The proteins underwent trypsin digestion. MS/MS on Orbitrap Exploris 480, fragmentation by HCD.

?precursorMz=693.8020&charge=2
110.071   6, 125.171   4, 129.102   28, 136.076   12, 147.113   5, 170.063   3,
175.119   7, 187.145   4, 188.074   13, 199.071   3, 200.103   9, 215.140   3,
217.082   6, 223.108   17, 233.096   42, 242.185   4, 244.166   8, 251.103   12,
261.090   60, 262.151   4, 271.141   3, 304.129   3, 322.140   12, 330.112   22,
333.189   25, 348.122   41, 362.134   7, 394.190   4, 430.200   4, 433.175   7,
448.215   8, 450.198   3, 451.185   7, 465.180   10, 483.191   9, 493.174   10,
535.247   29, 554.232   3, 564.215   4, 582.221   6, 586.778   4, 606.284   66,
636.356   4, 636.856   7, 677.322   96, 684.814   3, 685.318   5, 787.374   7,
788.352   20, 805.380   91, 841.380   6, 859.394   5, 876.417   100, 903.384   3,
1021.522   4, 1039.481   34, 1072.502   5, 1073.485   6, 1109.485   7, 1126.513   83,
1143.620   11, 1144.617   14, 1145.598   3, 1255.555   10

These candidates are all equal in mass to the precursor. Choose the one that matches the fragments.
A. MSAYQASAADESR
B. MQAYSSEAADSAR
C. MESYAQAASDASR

Option C: MESYAQAASDASR.

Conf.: confident
Assigned peaks: 136.076 [Y immonium]; 175.119 [y1]; 199.071 [int ES-H2O]; 200.103 [int AQ]; 217.082 [int ES]; 223.108 [int SY-CO]; 233.096 [a2]; 251.103 [int SY]; 261.090 [b2]; 262.151 [y2]; 271.141 [int AQA]; 304.129 [int SYA-H2O]; 322.140 [int SYA]; 330.112 [b3-H2O]; 333.189 [y3]; 348.122 [b3]; 394.190 [y8-H2O 2+]; 430.200 [y4-H2O]; 448.215 [y4]; 450.198 [int SYAQ]; 451.185 [int ESYA]; 493.174 [b4-H2O]; 535.247 [y5]; 554.232 [a5]; 564.215 [b5-H2O]; 582.221 [b5]; 606.284 [y6]; 677.322 [y7]; 787.374 [y8-H2O]; 788.352 [y8-NH3]; 805.380 [y8]; 859.394 [y9-NH3]; 876.417 [y9]; 1039.481 [y10]; 1109.485 [y11-NH3]; 1126.513 [y11]; 1255.555 [y12]